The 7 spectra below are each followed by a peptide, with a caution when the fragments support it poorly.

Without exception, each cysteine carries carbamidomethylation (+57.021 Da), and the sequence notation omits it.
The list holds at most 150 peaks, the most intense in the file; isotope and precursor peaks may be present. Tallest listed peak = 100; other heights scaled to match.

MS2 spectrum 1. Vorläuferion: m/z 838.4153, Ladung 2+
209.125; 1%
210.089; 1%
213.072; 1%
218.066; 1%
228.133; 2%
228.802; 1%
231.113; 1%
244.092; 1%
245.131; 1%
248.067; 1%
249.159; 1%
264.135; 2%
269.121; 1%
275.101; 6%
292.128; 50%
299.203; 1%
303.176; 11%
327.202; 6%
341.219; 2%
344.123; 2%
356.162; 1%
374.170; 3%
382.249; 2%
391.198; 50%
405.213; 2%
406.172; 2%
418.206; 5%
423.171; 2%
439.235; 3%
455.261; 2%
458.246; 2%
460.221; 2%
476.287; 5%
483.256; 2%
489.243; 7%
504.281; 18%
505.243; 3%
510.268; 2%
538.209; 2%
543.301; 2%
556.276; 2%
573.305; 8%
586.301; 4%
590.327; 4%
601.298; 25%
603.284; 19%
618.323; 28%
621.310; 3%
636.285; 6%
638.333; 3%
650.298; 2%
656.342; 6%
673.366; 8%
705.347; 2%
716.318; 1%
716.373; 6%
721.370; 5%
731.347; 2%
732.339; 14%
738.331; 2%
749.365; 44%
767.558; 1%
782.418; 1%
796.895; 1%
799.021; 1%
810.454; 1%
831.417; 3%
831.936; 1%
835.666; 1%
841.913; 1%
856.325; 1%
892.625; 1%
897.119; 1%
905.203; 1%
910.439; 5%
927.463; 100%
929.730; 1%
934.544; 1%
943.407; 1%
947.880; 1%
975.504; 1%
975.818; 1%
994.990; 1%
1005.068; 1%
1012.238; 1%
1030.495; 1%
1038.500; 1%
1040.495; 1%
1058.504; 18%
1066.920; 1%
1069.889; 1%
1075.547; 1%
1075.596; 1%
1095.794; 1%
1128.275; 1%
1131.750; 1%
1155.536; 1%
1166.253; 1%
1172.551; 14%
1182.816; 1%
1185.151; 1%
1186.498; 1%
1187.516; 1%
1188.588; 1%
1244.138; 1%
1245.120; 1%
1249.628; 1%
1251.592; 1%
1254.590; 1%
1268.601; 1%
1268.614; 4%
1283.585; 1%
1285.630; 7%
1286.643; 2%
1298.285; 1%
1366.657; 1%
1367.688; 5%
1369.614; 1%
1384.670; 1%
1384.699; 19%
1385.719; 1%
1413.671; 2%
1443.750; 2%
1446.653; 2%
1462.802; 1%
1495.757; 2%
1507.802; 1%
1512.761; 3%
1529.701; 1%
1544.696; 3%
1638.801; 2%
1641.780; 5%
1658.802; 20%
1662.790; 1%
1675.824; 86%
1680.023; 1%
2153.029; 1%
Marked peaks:
m/z 406.172: b4
m/z 505.243: b5
m/z 586.301: y10²⁺
m/z 590.327: a6
m/z 601.298: b6-NH3
m/z 618.323: b6
m/z 1040.495: y9-H2O
m/z 1058.504: y9
m/z 1254.590: b12-H2O
m/z 1495.757: y14-NH3
m/z 1512.761: y14
m/z 1529.701: b14
m/z 1675.824: parent
Top hit: YNGAVLTESVSLKEK, carrying a calcium ion in place of two protons (+37.947 Da) at an undetermined site - 30%
Neutral mass: 1674.816 Da

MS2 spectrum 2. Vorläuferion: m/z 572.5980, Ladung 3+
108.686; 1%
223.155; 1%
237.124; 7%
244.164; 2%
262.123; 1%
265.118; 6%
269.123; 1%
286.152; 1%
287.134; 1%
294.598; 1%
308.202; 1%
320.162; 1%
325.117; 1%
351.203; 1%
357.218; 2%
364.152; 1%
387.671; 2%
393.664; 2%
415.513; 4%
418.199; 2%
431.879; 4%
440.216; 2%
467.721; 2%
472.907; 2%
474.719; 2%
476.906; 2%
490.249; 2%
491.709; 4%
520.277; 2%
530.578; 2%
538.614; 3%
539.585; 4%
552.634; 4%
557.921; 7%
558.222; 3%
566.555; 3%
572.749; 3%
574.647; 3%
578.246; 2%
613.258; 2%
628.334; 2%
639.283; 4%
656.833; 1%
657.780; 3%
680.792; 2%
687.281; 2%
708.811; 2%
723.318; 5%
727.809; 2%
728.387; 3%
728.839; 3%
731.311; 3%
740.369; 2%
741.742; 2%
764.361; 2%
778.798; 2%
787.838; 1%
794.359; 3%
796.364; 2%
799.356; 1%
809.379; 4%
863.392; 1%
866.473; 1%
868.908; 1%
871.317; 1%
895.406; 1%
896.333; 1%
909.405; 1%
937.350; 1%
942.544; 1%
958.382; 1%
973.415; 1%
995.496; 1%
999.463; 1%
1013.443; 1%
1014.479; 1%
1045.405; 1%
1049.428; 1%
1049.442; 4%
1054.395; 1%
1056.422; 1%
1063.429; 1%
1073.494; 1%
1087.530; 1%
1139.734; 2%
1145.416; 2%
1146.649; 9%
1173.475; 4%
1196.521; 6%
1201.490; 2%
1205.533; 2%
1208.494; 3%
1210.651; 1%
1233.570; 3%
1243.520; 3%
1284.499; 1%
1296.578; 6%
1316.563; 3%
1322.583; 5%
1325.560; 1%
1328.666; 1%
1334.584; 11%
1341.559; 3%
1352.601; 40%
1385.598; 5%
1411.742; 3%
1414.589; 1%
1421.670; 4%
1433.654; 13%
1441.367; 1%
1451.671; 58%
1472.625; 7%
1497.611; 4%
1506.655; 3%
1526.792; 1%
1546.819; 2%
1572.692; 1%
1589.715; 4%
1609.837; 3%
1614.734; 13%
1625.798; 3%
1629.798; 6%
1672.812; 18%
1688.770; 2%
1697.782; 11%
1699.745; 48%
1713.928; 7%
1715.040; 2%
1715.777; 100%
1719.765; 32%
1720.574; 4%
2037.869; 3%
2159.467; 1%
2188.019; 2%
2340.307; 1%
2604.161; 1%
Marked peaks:
m/z 237.124: a2
m/z 244.164: y2
m/z 265.118: b2
m/z 320.162: int(YVG)
m/z 491.709: y9²⁺
m/z 520.277: b5
m/z 639.283: y12-H2O²⁺
m/z 799.356: y15-NH3²⁺
m/z 958.382: b9
m/z 1196.521: y11
m/z 1334.584: y13-H2O
m/z 1352.601: y13
m/z 1385.598: b13
m/z 1433.654: y14-H2O
m/z 1451.671: y14
m/z 1472.625: b14
m/z 1614.734: y15
m/z 1715.777: parent
Top hit: TYVGVVDGENELASPK with a calcium ion in place of two protons (+37.947 Da) (unlocalised) - 90%
From protein: Villin-1 (VIL1, P09327)
Location: 206-221
Species: Homo sapiens
Neutral mass: 1714.772 Da

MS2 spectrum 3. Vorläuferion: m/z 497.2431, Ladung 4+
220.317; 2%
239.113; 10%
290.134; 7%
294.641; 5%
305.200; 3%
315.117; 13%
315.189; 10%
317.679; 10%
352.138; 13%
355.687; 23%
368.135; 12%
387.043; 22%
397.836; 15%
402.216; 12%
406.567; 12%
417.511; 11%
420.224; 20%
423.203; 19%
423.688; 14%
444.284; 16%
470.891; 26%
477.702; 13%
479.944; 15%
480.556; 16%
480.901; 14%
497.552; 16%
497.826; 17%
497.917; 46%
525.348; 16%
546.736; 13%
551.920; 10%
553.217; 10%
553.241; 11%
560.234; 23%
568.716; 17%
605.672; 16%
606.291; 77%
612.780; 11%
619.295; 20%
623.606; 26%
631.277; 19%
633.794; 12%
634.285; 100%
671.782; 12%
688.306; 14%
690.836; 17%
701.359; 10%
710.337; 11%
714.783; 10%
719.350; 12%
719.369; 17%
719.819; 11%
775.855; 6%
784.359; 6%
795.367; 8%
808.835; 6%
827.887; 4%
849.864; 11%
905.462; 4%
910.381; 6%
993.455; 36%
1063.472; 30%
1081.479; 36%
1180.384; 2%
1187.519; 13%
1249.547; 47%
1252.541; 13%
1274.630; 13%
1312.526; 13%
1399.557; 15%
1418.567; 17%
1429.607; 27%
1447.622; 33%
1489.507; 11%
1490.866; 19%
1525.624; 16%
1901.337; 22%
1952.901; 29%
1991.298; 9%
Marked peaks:
m/z 294.641: b6-H2O²⁺
m/z 305.200: a3
m/z 315.189: b3-H2O
m/z 402.216: b4-H2O
m/z 420.224: b4
m/z 444.284: y4
m/z 606.291: b6
m/z 634.285: y10²⁺
m/z 690.836: y11²⁺
m/z 701.359: b7-H2O
m/z 710.337: y12-H2O²⁺
m/z 719.350: y12²⁺
m/z 719.369: b7
m/z 905.462: b8
m/z 1063.472: y9-H2O
m/z 1081.479: y9
m/z 1249.547: y10-H2O
m/z 1525.624: b13-NH3
Top hit: KGFSEGLWEIENNPTVK and a potassium ion in place of a proton (+37.956 Da), position not fixed by the fragments - 40%
Neutral mass: 1984.943 Da

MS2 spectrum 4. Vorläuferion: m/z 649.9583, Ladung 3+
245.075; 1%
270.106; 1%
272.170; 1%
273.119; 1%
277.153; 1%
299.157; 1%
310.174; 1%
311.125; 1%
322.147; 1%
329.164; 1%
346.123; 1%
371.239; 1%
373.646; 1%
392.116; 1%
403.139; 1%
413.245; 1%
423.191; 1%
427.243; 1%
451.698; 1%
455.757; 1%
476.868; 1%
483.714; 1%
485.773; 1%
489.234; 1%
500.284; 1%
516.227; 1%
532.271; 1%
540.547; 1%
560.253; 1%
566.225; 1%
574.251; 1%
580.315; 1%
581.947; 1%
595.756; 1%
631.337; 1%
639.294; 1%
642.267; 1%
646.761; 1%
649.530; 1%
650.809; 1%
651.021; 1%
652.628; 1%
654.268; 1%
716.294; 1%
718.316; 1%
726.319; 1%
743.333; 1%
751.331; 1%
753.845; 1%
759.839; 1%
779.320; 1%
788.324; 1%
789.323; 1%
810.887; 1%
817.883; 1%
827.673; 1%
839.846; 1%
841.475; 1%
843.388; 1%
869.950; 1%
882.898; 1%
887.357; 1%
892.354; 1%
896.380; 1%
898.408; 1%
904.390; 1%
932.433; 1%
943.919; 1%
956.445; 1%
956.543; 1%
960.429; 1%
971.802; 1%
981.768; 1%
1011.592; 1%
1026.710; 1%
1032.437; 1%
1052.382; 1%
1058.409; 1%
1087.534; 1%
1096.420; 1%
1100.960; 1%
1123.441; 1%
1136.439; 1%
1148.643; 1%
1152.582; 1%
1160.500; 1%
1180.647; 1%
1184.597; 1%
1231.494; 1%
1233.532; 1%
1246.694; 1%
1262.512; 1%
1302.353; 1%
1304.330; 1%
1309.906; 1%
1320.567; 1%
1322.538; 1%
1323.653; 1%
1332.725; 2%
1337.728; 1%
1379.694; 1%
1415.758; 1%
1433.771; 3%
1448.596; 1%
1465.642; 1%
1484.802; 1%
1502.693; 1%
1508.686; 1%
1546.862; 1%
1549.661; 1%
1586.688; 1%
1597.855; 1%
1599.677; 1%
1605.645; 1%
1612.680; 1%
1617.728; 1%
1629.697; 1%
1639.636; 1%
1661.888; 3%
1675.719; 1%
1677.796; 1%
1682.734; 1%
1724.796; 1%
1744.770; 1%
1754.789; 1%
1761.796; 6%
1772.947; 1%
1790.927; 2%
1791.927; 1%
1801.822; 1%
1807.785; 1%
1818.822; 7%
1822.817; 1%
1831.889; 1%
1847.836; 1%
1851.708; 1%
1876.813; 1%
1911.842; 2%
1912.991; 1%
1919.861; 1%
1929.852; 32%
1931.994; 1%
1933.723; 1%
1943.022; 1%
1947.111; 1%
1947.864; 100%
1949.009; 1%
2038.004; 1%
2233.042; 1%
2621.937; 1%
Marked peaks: no assignments
Top hit: none found
Neutral mass: 1946.853 Da

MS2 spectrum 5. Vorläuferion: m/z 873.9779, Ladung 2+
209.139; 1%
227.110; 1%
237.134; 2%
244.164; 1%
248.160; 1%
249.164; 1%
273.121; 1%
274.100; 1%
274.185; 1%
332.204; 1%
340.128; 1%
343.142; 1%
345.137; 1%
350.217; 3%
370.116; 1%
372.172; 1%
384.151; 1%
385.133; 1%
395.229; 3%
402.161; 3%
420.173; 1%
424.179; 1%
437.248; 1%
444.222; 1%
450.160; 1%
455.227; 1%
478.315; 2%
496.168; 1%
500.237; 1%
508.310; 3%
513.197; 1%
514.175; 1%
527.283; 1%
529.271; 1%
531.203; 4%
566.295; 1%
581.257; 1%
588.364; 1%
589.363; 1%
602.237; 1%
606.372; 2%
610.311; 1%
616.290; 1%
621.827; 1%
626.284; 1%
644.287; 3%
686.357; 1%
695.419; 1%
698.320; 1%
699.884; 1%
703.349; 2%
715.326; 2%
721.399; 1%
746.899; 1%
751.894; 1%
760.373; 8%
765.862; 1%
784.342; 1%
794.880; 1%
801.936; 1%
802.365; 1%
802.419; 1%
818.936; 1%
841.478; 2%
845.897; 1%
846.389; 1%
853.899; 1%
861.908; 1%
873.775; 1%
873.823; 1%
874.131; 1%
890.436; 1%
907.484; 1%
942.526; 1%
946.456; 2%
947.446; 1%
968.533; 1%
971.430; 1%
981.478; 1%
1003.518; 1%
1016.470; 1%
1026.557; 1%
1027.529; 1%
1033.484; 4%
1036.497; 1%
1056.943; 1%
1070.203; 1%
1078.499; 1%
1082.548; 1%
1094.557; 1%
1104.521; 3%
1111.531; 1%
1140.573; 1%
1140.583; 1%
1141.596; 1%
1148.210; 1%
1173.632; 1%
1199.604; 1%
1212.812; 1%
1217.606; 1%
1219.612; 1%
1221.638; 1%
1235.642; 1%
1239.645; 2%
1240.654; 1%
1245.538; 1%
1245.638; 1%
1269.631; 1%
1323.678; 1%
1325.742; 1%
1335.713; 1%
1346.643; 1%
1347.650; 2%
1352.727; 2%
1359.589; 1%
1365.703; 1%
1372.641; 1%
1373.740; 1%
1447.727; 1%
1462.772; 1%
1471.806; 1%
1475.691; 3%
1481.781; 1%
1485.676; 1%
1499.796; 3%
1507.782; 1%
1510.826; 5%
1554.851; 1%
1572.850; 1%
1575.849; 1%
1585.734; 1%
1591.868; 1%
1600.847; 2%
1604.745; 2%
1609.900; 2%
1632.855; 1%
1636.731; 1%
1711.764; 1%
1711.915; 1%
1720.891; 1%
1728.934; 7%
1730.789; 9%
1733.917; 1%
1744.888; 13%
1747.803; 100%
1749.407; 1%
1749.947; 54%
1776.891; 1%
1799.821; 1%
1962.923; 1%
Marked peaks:
m/z 209.139: a2
m/z 237.134: b2
m/z 248.160: y2
m/z 249.164: y2+i
m/z 332.204: b3-H2O
m/z 350.217: b3
m/z 395.229: y3
m/z 478.315: b4
m/z 508.310: y4
m/z 527.283: b9²⁺
m/z 588.364: b5-H2O
m/z 589.363: y5-H2O
m/z 606.372: b5
m/z 721.399: b6
m/z 746.899: y13-H2O²⁺
m/z 841.478: y7
m/z 1026.557: y9
m/z 1140.573: b10
m/z 1221.638: b11-H2O
m/z 1239.645: b11
m/z 1240.654: b11+i
m/z 1269.631: y11
m/z 1335.713: b12-NH3
m/z 1352.727: b12
m/z 1471.806: a13
m/z 1481.781: b13-H2O
m/z 1499.796: b13
m/z 1510.826: y13
m/z 1572.850: a14
m/z 1591.868: y14-H2O
m/z 1600.847: b14
m/z 1609.900: y14
Top hit: HVLKQDGQFSVLFTK - 90%
PTMs: none
Theoretical neutral mass: 1745.9465 Da
Backbone bonds with an ion: 13 of 14
From protein: Alpha-2-HS-glycoprotein (AHSG, P12763)
Location: 117-131
Species: Bos taurus
Neutral mass: 1745.941 Da

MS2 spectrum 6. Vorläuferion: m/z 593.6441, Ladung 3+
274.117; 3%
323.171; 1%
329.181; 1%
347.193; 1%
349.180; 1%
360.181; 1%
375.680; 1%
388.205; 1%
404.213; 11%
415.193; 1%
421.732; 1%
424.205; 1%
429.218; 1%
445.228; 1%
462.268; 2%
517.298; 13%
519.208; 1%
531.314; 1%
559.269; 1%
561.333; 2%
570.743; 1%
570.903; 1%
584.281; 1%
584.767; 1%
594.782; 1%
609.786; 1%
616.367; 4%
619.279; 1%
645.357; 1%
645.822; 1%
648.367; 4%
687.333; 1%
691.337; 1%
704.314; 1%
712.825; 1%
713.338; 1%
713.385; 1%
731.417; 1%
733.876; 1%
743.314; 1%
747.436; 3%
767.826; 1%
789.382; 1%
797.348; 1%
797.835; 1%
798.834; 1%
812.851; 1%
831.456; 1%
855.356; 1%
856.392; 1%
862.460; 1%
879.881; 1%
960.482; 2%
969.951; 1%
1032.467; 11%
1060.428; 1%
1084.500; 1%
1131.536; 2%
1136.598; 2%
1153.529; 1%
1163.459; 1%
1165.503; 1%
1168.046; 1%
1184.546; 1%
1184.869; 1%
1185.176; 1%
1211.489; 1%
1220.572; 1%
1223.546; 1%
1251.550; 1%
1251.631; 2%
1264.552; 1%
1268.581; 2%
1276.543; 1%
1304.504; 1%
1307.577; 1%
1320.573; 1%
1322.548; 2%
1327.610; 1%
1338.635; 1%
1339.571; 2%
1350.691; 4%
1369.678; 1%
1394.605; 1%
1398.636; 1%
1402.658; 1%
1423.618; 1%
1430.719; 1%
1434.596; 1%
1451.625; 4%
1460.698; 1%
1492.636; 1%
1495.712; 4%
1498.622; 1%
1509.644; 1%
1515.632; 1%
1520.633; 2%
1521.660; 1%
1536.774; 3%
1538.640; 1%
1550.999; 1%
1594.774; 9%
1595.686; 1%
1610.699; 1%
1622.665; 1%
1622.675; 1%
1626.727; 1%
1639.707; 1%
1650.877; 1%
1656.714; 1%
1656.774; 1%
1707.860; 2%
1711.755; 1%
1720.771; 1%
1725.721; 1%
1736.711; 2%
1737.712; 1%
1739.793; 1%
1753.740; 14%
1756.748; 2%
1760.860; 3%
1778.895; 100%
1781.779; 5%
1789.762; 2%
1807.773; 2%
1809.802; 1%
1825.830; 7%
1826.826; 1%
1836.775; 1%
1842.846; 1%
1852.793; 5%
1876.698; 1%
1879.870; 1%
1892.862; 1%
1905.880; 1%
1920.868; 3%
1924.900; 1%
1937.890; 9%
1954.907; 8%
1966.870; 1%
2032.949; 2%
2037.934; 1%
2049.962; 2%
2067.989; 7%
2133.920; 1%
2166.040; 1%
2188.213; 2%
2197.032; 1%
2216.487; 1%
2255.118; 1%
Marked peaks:
m/z 349.180: y3
m/z 462.268: y4
m/z 561.333: y5
m/z 648.367: y6
m/z 704.314: y13-NH3²⁺
m/z 747.436: y7
m/z 789.382: y15-NH3²⁺
m/z 862.460: y8
m/z 1032.467: b10
m/z 1131.536: b11
m/z 1430.719: b14
m/z 1495.712: y14
m/z 1594.774: y15
m/z 1707.860: y16
m/z 1778.895: parent
Top hit: AIVAIENPADVSVISSR plus a potassium ion in place of a proton (+37.956 Da), site not determined - 40%
Neutral mass: 1777.910 Da

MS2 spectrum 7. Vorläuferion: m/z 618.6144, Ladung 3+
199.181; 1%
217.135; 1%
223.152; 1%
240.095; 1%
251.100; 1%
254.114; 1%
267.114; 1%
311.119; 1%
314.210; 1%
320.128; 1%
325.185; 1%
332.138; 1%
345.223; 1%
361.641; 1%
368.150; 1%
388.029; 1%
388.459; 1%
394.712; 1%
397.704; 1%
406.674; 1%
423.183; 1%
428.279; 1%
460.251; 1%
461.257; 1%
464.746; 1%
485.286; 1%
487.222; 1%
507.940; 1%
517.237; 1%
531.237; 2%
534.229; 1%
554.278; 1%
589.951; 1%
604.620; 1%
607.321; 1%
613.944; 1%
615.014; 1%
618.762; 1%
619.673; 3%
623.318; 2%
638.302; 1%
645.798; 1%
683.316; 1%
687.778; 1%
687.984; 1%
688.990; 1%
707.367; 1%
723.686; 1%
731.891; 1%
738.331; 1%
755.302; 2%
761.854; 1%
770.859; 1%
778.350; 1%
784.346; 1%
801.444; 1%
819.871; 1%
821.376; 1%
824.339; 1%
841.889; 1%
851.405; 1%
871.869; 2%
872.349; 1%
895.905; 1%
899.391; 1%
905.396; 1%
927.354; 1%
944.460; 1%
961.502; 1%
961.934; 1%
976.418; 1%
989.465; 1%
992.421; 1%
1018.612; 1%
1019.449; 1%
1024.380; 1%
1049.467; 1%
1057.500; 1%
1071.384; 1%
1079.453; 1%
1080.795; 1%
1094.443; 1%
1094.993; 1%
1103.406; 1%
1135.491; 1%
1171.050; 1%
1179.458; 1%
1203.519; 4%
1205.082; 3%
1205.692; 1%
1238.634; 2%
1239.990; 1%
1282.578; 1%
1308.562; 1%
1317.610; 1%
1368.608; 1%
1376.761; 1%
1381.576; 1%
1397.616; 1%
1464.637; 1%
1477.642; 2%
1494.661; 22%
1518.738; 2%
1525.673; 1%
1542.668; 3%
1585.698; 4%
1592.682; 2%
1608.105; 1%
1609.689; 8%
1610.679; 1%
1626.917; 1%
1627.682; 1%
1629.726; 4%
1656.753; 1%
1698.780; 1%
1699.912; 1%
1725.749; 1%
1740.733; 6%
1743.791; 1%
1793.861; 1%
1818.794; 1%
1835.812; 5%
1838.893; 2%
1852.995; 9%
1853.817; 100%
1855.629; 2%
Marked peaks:
m/z 217.135: a2
m/z 325.185: int(PNI)
m/z 345.223: y3
m/z 460.251: y4
m/z 623.318: y5
m/z 755.302: b13²⁺
m/z 927.354: y7
m/z 1094.443: b10
m/z 1397.616: y12
m/z 1477.642: y13-NH3
m/z 1494.661: y13
m/z 1592.682: y14-NH3
m/z 1609.689: y14
m/z 1610.679: y14+i
m/z 1740.733: y15
m/z 1853.817: parent
Top hit: IMDPNIVGSEHYDVAR + a potassium ion in place of a proton (+37.956 Da) (site open) - 40%
Neutral mass: 1852.821 Da

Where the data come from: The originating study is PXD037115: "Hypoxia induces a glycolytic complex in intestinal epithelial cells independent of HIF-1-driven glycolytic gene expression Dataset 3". The material is from Homo sapiens. The sample was digested using trypsin. These spectra were measured on Q Exactive. Fragment m/z values are singly charged equivalents where a charge could be assigned, and as recorded otherwise.